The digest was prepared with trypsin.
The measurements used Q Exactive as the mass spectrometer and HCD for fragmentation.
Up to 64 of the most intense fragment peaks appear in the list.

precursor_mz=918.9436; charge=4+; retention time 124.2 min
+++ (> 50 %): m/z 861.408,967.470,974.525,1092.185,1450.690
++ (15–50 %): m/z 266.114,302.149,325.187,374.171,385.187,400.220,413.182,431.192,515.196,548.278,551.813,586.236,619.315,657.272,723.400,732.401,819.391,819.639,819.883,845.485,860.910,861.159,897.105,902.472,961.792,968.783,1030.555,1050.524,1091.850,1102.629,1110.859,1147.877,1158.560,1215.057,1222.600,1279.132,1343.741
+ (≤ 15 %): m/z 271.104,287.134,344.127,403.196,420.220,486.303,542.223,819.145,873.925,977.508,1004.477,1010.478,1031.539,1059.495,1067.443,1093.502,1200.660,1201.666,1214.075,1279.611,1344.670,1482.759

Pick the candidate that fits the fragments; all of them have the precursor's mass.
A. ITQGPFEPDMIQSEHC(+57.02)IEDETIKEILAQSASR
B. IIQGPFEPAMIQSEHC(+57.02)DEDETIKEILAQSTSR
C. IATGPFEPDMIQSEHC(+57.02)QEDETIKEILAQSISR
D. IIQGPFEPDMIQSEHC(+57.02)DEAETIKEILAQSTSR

Candidate A: ITQGPFEPDMIQSEHC(+57.02)IEDETIKEILAQSASR. Matched b and y ions by option: 20 for A, 0 for B, 2 for C and 0 for D.

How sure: very strong, 99%
Peak labels: 967.470 is y25+++; 1092.185 is y28+++ M+1; 1450.690 is y25++; 974.525 is y9; 1110.859 is y29+++; 619.315 is y6; 732.401 is y7; 325.187 is b3-H2O; 845.485 is y8; 1102.629 is y10; 374.171 is internal PFE; 1091.850 is y28+++; 431.192 is internal GPFE; 548.278 is y5; 551.813 is y10++; 400.220 is b4; 1050.524 is y18++; 1222.600 is y21++; 1158.560 is y20++; 723.400 is y13++; 1279.132 is y22++; 302.149 is internal GPF; 1010.478 is y26+++; 287.134 is internal TQG; 420.220 is y4; 1214.075 is y21-NH3++; 403.196 is y4-NH3; 1059.495 is y27+++; 344.127 is internal PDM